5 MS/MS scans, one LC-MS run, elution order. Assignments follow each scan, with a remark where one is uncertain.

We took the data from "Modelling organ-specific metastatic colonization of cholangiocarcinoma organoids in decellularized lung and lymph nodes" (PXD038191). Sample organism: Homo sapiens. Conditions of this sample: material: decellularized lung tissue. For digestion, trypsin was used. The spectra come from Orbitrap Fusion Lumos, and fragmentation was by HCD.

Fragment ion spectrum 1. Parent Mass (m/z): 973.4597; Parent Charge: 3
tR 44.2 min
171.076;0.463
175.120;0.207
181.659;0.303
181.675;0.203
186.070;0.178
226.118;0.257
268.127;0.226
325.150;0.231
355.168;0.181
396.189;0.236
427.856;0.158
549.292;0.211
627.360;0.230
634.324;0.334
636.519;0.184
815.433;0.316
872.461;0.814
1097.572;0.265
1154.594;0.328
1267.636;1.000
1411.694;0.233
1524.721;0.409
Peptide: unidentified

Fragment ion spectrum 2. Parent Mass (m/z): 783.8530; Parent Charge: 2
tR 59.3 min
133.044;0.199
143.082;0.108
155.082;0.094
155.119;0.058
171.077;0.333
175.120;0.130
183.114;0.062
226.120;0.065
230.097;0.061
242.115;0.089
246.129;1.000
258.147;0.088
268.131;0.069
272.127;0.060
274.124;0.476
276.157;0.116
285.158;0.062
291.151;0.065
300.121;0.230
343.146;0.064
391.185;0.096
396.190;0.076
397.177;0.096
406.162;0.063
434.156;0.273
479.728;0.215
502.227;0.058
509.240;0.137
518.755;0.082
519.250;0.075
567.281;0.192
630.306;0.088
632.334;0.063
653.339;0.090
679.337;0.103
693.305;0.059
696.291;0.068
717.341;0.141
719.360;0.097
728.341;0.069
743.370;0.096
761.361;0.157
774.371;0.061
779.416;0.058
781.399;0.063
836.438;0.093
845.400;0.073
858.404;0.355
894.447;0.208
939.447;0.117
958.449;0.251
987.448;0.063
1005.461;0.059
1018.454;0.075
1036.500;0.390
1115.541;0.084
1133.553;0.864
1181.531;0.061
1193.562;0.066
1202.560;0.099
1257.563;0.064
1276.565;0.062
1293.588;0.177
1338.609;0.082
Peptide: C(cam)IC(cam)PPGYSLQN(deam)EK
ID confidence: very strong, 98%
Formula: C66H103N17O23S2
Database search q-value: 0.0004
Order not fixed by the main ion series: C1-I2, G6-Y7, E12-K13
Marked peaks:
133.044;0.199 = a1
143.082;0.108 = n/a
155.082;0.094 = internal PG
155.119;0.058 = n/a
171.077;0.333 = n/a
175.120;0.130 = n/a
183.114;0.062 = n/a
226.120;0.065 = n/a
230.097;0.061 = n/a
242.115;0.089 = n/a
246.129;1.000 = a2
258.147;0.088 = y2-H2O
268.131;0.069 = n/a
272.127;0.060 = n/a
274.124;0.476 = b2
276.157;0.116 = y2
285.158;0.062 = n/a
291.151;0.065 = n/a
300.121;0.230 = n/a
343.146;0.064 = n/a
391.185;0.096 = y3
396.190;0.076 = n/a
397.177;0.096 = n/a
406.162;0.063 = a3
434.156;0.273 = b3
479.728;0.215 = n/a
502.227;0.058 = n/a
509.240;0.137 = n/a
518.755;0.082 = y9^2
519.250;0.075 = y4
567.281;0.192 = y10^2
630.306;0.088 = n/a
632.334;0.063 = y5
653.339;0.090 = n/a
679.337;0.103 = n/a
693.305;0.059 = n/a
696.291;0.068 = n/a
717.341;0.141 = n/a
719.360;0.097 = y6
728.341;0.069 = n/a
743.370;0.096 = n/a
761.361;0.157 = n/a
774.371;0.061 = n/a
779.416;0.058 = n/a
781.399;0.063 = n/a
836.438;0.093 = n/a
845.400;0.073 = n/a
858.404;0.355 = n/a
894.447;0.208 = n/a
939.447;0.117 = y8
958.449;0.251 = n/a
987.448;0.063 = n/a
1005.461;0.059 = n/a
1018.454;0.075 = n/a
1036.500;0.390 = y9
1115.541;0.084 = y10-H2O
1133.553;0.864 = y10
1181.531;0.061 = n/a
1193.562;0.066 = n/a
1202.560;0.099 = n/a
1257.563;0.064 = n/a
1276.565;0.062 = y11-NH3
1293.588;0.177 = y11
1338.609;0.082 = n/a

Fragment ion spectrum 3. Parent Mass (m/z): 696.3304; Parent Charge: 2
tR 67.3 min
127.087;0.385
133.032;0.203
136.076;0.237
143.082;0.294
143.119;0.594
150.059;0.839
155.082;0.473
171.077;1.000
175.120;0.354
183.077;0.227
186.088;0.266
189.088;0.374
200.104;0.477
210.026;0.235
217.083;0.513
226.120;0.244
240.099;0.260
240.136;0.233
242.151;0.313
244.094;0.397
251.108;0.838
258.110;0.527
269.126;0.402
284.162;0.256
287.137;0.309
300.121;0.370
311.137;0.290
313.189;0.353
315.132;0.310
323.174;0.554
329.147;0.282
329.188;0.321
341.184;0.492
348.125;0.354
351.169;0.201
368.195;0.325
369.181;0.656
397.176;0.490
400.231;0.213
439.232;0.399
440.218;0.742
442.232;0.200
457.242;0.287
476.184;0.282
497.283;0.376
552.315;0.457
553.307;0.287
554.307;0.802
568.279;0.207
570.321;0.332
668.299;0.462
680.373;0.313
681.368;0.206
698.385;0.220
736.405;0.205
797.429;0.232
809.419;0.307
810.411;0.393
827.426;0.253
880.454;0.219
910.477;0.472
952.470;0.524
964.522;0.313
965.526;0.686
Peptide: QGTVALQEAQDTM
ID confidence: very strong, 99%
Formula: C56H94N16O23S
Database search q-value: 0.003
Cleavage: one end was not made by the enzyme
Order not fixed by the main ion series: Q1-G2, V4-A5, A9-D11
Marked peaks:
127.087;0.385 = n/a
133.032;0.203 = n/a
136.076;0.237 = n/a
143.082;0.294 = n/a
143.119;0.594 = n/a
150.059;0.839 = y1
155.082;0.473 = n/a
171.077;1.000 = n/a
175.120;0.354 = n/a
183.077;0.227 = n/a
186.088;0.266 = b2
189.088;0.374 = n/a
200.104;0.477 = n/a
210.026;0.235 = n/a
217.083;0.513 = n/a
226.120;0.244 = n/a
240.099;0.260 = n/a
240.136;0.233 = n/a
242.151;0.313 = n/a
244.094;0.397 = n/a
251.108;0.838 = y2
258.110;0.527 = n/a
269.126;0.402 = b3-H2O
284.162;0.256 = n/a
287.137;0.309 = b3
300.121;0.370 = n/a
311.137;0.290 = internal QEA-H2O
313.189;0.353 = internal ALQ
315.132;0.310 = internal AQD
323.174;0.554 = n/a
329.147;0.282 = internal QEA
329.188;0.321 = n/a
341.184;0.492 = n/a
348.125;0.354 = y3-H2O
351.169;0.201 = n/a
368.195;0.325 = b4-H2O
369.181;0.656 = b4-NH3
397.176;0.490 = n/a
400.231;0.213 = n/a
439.232;0.399 = b5-H2O
440.218;0.742 = b5-NH3
442.232;0.200 = internal ALQE
457.242;0.287 = b5
476.184;0.282 = y4-H2O
497.283;0.376 = n/a
552.315;0.457 = b6-H2O
553.307;0.287 = n/a
554.307;0.802 = n/a
568.279;0.207 = n/a
570.321;0.332 = b6
668.299;0.462 = n/a
680.373;0.313 = b7-H2O
681.368;0.206 = n/a
698.385;0.220 = b7
736.405;0.205 = n/a
797.429;0.232 = n/a
809.419;0.307 = b8-H2O
810.411;0.393 = b8-NH3
827.426;0.253 = b8
880.454;0.219 = b9-H2O
910.477;0.472 = n/a
952.470;0.524 = n/a
964.522;0.313 = n/a
965.526;0.686 = n/a

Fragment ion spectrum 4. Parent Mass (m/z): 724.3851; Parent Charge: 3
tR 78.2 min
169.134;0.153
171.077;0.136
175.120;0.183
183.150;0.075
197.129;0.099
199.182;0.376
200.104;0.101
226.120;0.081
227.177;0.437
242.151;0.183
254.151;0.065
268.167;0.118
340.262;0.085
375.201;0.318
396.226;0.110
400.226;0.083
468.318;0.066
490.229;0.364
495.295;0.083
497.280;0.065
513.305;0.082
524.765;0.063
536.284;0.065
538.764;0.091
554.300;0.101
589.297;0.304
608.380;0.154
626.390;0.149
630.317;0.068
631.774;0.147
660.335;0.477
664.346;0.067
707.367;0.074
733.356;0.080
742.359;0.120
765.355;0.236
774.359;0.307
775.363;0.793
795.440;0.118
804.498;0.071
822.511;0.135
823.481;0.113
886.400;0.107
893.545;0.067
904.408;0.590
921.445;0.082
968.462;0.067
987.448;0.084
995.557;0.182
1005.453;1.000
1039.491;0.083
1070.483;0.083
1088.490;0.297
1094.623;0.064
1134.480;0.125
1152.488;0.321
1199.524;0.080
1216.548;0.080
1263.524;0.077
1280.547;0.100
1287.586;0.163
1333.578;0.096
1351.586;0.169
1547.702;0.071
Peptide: DGQHLISSTHVTVAPFGYLK at M+1
ID confidence: weak, 60%
Runners-up: other (weak, 40%)
Marked peaks:
169.134;0.153 = n/a
171.077;0.136 = n/a
175.120;0.183 = n/a
183.150;0.075 = n/a
197.129;0.099 = n/a
199.182;0.376 = n/a
200.104;0.101 = n/a
226.120;0.081 = n/a
227.177;0.437 = n/a
242.151;0.183 = n/a
254.151;0.065 = n/a
268.167;0.118 = n/a
340.262;0.085 = n/a
375.201;0.318 = n/a
396.226;0.110 = n/a
400.226;0.083 = n/a
468.318;0.066 = n/a
490.229;0.364 = n/a
495.295;0.083 = n/a
497.280;0.065 = n/a
513.305;0.082 = n/a
524.765;0.063 = n/a
536.284;0.065 = n/a
538.764;0.091 = b10^2
554.300;0.101 = n/a
589.297;0.304 = n/a
608.380;0.154 = n/a
626.390;0.149 = n/a
630.317;0.068 = n/a
631.774;0.147 = n/a
660.335;0.477 = n/a
664.346;0.067 = b6
707.367;0.074 = y6-NH3
733.356;0.080 = b7-H2O
742.359;0.120 = n/a
765.355;0.236 = n/a
774.359;0.307 = n/a
775.363;0.793 = n/a
795.440;0.118 = y7
804.498;0.071 = n/a
822.511;0.135 = n/a
823.481;0.113 = n/a
886.400;0.107 = n/a
893.545;0.067 = n/a
904.408;0.590 = n/a
921.445;0.082 = b9-H2O
968.462;0.067 = n/a
987.448;0.084 = n/a
995.557;0.182 = y9
1005.453;1.000 = n/a
1039.491;0.083 = n/a
1070.483;0.083 = n/a
1088.490;0.297 = n/a
1094.623;0.064 = y10
1134.480;0.125 = n/a
1152.488;0.321 = n/a
1199.524;0.080 = n/a
1216.548;0.080 = n/a
1263.524;0.077 = n/a
1280.547;0.100 = n/a
1287.586;0.163 = n/a
1333.578;0.096 = n/a
1351.586;0.169 = n/a
1547.702;0.071 = n/a

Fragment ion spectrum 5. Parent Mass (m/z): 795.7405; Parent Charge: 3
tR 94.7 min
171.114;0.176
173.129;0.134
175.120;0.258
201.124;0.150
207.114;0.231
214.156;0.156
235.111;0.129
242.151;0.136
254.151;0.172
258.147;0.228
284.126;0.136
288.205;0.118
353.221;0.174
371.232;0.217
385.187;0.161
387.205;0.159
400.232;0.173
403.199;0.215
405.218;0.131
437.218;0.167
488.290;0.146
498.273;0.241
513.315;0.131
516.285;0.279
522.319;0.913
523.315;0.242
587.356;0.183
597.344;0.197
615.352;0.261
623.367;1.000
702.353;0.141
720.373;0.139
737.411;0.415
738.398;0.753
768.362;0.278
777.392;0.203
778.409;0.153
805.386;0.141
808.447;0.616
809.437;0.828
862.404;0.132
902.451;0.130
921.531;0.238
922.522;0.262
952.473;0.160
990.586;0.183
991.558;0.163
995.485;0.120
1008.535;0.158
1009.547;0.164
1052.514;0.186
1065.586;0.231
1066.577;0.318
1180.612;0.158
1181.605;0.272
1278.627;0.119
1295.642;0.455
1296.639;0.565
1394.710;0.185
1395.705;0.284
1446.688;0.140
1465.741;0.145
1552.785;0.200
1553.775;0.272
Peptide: LGLSFN(deam)SISAVDNGSLAN(deam)TPHLR
ID confidence: weak, 45%
Runners-up: LGLSFN(deam)SISAVDN(deam)GSLANTPHLR (very weak, 30%); LGLSFNSISAVDN(deam)GSLAN(deam)TPHLR (very weak, 10%)
Too few site-determining ions to place the modification firmly.
Marked peaks under the best match:
171.114;0.176 = b2
173.129;0.134 = internal LS-CO
175.120;0.258 = y1
201.124;0.150 = internal LS
207.114;0.231 = internal SF-CO
214.156;0.156 = n/a
235.111;0.129 = internal SF
242.151;0.136 = n/a
254.151;0.172 = n/a
258.147;0.228 = internal GLS
284.126;0.136 = n/a
288.205;0.118 = y2
353.221;0.174 = b4-H2O
371.232;0.217 = b4
385.187;0.161 = n/a
387.205;0.159 = n/a
400.232;0.173 = n/a
403.199;0.215 = n/a
405.218;0.131 = y7^2
437.218;0.167 = n/a
488.290;0.146 = n/a
498.273;0.241 = n/a
513.315;0.131 = n/a
516.285;0.279 = n/a
522.319;0.913 = y4
523.315;0.242 = n/a
587.356;0.183 = n/a
597.344;0.197 = n/a
615.352;0.261 = n/a
623.367;1.000 = y5
702.353;0.141 = b7-H2O
720.373;0.139 = y6-H2O
737.411;0.415 = n/a
738.398;0.753 = y6
768.362;0.278 = n/a
777.392;0.203 = n/a
778.409;0.153 = n/a
805.386;0.141 = n/a
808.447;0.616 = n/a
809.437;0.828 = y7
862.404;0.132 = n/a
902.451;0.130 = n/a
921.531;0.238 = n/a
922.522;0.262 = y8
952.473;0.160 = n/a
990.586;0.183 = n/a
991.558;0.163 = n/a
995.485;0.120 = n/a
1008.535;0.158 = n/a
1009.547;0.164 = y9
1052.514;0.186 = n/a
1065.586;0.231 = n/a
1066.577;0.318 = y10
1180.612;0.158 = y11
1181.605;0.272 = n/a
1278.627;0.119 = y12-NH3
1295.642;0.455 = y12
1296.639;0.565 = y12 M+1
1394.710;0.185 = y13
1395.705;0.284 = y13 M+1
1446.688;0.140 = b15-NH3
1465.741;0.145 = y14
1552.785;0.200 = y15
1553.775;0.272 = n/a